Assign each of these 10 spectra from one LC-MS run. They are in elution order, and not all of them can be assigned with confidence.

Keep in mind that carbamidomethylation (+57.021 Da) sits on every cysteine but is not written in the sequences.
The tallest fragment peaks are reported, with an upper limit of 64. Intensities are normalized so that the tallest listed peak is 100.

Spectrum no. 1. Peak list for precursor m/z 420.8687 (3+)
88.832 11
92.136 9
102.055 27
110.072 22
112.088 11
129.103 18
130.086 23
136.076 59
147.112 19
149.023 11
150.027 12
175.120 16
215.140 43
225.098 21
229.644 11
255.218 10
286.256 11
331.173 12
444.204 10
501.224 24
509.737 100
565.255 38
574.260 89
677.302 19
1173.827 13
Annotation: -
Possible sequences: not identified
Observed mass: 1259.584 Da

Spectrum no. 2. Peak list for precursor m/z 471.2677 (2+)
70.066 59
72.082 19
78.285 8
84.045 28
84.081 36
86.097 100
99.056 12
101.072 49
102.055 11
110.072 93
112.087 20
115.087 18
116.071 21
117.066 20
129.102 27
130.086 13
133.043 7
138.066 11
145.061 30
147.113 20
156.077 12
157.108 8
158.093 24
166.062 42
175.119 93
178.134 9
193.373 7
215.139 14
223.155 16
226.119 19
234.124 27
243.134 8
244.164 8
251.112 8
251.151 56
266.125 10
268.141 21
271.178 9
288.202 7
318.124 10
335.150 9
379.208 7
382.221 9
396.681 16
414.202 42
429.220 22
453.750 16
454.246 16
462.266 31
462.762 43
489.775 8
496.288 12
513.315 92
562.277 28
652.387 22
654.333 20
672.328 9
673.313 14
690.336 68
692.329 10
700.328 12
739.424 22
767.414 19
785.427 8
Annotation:
175.12  y1 +R
288.20  y2 +L
513.32  y4 +PQ
145.06  b2 +GS
429.22  b4 +QR
654.33  b6 +PQ
767.41  b7 +L
157.11  y1-H2O
158.09  y1-NH3
271.18  y2-NH3
496.29  y4-NH3
652.39  y5-NH3
117.07  a2
739.42  a7
462.27  precursor-H2O(2+)
382.22  internal-QRP
70.07  immonium P
84.05  immonium Q-NH3
86.10  immonium L/I
101.07  immonium Q
112.09  immonium R-NH3
Possible sequences:
* GSQRPQLR, 0.60
Observed mass: 940.521 Da

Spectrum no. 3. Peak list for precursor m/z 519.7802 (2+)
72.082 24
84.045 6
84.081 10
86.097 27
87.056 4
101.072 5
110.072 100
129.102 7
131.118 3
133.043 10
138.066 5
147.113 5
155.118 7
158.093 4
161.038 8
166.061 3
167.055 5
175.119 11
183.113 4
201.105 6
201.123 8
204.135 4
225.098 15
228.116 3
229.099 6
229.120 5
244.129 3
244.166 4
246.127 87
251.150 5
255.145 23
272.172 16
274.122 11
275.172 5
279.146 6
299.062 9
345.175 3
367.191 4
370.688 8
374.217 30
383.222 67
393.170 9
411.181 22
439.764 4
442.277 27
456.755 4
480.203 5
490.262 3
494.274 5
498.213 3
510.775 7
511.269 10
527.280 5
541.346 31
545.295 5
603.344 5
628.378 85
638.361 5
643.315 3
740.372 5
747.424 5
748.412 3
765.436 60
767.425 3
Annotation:
175.12  y1 +R
272.17  y2 +P
442.28  y4 +GL
541.35  y5 +V
628.38  y6 +S
765.44  y7 +H
383.22  y7(2+)
439.76  y8(2+) +I
274.12  b2 +CI
411.18  b3 +H
498.21  b4 +S
158.09  y1-NH3
255.15  y2-NH3
747.42  y7-H2O
748.41  y7-NH3
374.22  y7-H2O(2+)
393.17  b3-H2O
480.20  b4-H2O
133.04  a1
246.13  a2
510.78  precursor-H2O(2+)
511.27  precursor-NH3(2+)
225.10  internal-HS
244.13  internal-SVG
251.15  internal-IH
72.08  immonium V
86.10  immonium L/I
110.07  immonium H
Possible sequences:
* CIHSVGLPR, 0.90
PTMs: only the fixed ones; Observed mass: 1037.546 Da
Probable second peptide in the scan: KSEVTVNAQLQQSK (3+), giving y1 147.11, b3 345.18, y4 490.26, b5 545.30, y5 603.34

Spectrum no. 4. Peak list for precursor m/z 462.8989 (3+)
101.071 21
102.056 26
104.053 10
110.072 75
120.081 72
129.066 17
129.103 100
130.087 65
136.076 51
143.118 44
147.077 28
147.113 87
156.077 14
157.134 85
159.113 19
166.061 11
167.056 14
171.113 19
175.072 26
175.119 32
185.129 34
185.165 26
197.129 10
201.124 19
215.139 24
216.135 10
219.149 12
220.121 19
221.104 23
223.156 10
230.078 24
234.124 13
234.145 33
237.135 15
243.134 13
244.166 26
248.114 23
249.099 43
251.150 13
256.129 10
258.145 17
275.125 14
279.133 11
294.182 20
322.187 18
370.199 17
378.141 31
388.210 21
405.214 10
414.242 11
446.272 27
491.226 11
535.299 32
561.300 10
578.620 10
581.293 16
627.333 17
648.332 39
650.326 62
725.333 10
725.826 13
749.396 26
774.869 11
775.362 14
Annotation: -
Possible sequences: unassigned
Observed mass: 1385.675 Da

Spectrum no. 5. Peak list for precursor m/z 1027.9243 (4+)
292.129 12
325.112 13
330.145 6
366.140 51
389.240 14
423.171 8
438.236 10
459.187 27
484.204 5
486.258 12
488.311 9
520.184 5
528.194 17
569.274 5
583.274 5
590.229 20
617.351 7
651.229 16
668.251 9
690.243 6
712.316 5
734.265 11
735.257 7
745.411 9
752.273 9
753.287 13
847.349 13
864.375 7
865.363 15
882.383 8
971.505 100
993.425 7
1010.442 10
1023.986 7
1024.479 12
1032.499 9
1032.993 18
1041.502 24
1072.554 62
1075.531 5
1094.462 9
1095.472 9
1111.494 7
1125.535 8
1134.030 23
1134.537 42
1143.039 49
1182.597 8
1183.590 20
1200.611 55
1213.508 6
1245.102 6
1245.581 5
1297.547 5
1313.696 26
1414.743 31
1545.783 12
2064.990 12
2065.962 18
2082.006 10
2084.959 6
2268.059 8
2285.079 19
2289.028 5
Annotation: -
Possible sequences: not identified
Observed mass: 4107.668 Da

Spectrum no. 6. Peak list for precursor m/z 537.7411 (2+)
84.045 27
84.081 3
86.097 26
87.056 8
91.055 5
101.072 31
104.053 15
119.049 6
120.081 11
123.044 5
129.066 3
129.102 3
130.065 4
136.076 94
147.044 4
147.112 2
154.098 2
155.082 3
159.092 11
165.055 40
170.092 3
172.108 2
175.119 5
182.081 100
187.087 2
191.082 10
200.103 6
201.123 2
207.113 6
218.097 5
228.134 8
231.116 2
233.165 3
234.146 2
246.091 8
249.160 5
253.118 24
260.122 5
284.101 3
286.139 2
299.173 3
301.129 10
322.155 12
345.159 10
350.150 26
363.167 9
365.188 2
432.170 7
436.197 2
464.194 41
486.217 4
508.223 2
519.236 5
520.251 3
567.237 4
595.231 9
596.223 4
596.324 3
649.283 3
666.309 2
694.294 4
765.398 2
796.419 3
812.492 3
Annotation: -
Possible sequences: unassigned
Observed mass: 1073.468 Da

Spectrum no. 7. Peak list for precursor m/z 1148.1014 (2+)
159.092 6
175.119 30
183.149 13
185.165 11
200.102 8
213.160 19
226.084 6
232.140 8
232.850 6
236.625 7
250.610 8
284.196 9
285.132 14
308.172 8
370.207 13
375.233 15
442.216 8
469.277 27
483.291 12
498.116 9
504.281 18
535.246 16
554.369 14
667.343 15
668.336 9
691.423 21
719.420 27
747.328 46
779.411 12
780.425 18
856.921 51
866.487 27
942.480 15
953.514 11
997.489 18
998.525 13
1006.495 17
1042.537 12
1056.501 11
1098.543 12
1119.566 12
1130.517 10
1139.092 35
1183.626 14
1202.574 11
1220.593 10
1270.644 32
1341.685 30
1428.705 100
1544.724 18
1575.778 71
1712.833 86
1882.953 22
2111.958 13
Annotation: -
Possible sequences: unidentified
Observed mass: 2294.188 Da
Part of the spectrum fits: VLAQGIHFSASNAAFLYETVR (2+), giving y1 175.12, b2 213.16, b3 284.20, y3 375.23, b5 469.28, y4 504.28, y5 667.34, b7 719.42, y6 780.43, b8 866.49, b9 953.51, y8 998.53, y11 1270.64, y12 1341.69, y13 1428.71, y14 1575.78, y15 1712.83, y17 1882.95

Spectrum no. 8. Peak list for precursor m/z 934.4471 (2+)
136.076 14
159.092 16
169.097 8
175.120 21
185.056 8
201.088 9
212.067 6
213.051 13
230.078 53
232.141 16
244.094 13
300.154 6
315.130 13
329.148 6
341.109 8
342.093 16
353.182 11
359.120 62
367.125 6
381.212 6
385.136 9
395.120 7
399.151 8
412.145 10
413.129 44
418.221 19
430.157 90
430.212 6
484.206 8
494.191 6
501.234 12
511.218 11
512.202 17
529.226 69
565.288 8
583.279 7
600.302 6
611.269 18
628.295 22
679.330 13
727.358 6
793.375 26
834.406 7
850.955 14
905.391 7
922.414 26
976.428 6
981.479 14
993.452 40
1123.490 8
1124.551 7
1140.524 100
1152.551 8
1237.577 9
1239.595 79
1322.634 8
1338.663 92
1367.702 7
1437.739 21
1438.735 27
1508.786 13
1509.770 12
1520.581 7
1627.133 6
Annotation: -
Possible sequences: unidentified
Observed mass: 1866.880 Da
Part of the spectrum fits: DNEAVVVFAENNFWGR (2+), giving y1 175.12, b2 230.08, y2 232.14, b3 359.12, y3 418.22, b4 430.16, b5 529.23, y4 565.29, b6 628.30, y5 679.33, b7 727.36, y6 793.38, y7 922.41, y8 993.45, y9 1140.52, y10 1239.60, y11 1338.66

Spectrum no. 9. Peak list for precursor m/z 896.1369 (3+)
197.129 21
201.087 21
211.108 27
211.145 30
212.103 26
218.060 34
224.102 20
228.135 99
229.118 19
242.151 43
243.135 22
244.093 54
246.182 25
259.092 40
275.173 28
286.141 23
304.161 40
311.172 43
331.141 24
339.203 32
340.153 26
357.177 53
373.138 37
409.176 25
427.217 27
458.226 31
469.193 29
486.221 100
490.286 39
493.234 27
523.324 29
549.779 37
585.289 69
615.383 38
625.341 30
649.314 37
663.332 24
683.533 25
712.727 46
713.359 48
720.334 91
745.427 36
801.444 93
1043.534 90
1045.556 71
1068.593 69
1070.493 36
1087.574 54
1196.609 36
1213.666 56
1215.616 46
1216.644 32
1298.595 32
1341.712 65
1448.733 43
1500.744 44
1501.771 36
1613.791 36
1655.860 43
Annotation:
490.29  y4
1043.53  y9
1213.67  y11 +AV
1341.71  y12 +Q
1655.86  y15 +NSL
228.14  b2 +LN
357.18  b3 +E
486.22  b4 +E
1196.61  y11-NH3
211.11  b2-NH3
340.15  b3-NH3
469.19  b4-NH3
458.23  a4
373.14  internal-NEE
Possible sequences:
* LNEEIVSFVNSLQAVTDSHIETLK, 0.90
PTMs: none; Observed mass: 2685.389 Da

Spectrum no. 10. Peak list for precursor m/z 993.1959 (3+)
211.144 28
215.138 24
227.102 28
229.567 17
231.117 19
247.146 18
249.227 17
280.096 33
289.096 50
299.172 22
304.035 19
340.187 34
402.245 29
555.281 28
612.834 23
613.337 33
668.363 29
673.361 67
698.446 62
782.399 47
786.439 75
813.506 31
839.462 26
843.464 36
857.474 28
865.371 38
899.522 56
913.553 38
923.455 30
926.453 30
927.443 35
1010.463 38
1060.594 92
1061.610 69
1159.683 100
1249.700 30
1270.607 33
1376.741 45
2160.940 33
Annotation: -
Possible sequences: no reliable match
Observed mass: 2976.566 Da

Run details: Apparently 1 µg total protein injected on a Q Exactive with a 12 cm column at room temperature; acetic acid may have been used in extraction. Peptides were generated by digestion with trypsin. For these spectra the fragmentation method was HCD.